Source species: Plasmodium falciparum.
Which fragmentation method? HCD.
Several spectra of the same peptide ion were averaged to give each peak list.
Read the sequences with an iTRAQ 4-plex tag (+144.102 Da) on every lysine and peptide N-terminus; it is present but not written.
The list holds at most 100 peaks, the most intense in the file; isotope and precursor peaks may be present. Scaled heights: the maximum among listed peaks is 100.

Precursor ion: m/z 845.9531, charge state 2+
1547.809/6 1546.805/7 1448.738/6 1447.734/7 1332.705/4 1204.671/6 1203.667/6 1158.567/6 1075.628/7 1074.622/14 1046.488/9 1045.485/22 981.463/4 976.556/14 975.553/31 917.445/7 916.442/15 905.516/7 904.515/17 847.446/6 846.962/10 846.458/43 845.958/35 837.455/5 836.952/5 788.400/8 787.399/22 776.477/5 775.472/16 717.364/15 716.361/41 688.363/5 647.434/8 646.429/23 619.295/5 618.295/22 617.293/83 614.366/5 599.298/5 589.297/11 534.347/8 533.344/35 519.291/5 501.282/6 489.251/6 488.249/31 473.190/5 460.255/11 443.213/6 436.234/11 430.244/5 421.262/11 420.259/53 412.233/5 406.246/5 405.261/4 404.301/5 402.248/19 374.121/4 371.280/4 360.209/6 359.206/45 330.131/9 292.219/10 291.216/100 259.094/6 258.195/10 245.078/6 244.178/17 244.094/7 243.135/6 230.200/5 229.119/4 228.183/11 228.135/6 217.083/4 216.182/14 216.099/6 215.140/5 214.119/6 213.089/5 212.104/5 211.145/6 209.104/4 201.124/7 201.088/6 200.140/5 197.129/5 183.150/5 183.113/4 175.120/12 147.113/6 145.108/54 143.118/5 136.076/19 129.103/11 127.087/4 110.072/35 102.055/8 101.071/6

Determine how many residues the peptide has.
12 amino acid residues.

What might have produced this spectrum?
  VDEEVAEELIEK 99%

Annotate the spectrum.
m/z 102.055: immonium E
m/z 145.108: whole tag
m/z 201.088: internal-AE
m/z 201.124: internal-EV-CO
m/z 215.140: internal-EL-CO
m/z 216.182: a1
m/z 217.083: internal-DE-CO
m/z 229.119: internal-EV
m/z 243.135: internal-EL
m/z 244.178: b1
m/z 245.078: internal-DE
m/z 259.094: internal-EE
m/z 291.216: y1
m/z 292.219: y1 isotope
m/z 330.131: internal-AEE
m/z 359.206: b2
m/z 360.209: b2 isotope
m/z 374.121: internal-DEE
m/z 402.248: y2-H2O
m/z 420.259: y2
m/z 421.262: y2 isotope
m/z 443.213: internal-AEEL
m/z 460.255: a3
m/z 473.190: internal-DEEV
m/z 488.249: b3
m/z 489.251: b3 isotope
m/z 533.344: y3
m/z 534.347: y3 isotope
m/z 589.297: a4
m/z 617.293: b4
m/z 618.295: b4 isotope
m/z 619.295: b4 2nd isotope
m/z 646.429: y4
m/z 647.434: y4 isotope
m/z 688.363: a5
m/z 716.361: b5
m/z 717.364: b5 isotope
m/z 775.472: y5
m/z 776.477: y5 isotope
m/z 787.399: b6
m/z 788.400: b6 isotope
m/z 836.952: prec-H2O++
m/z 837.455: prec-H2O++ isotope
m/z 845.958: prec++
m/z 846.458: prec++ isotope
m/z 846.962: prec++ 2nd isotope
m/z 904.515: y6
m/z 905.516: y6 isotope
m/z 916.442: b7
m/z 917.445: b7 isotope
m/z 975.553: y7
m/z 976.556: y7 isotope
m/z 1045.485: b8
m/z 1046.488: b8 isotope
m/z 1074.622: y8
m/z 1075.628: y8 isotope
m/z 1158.567: b9
m/z 1203.667: y9
m/z 1204.671: y9 isotope
m/z 1332.705: y10
m/z 1447.734: y11
m/z 1448.738: y11 isotope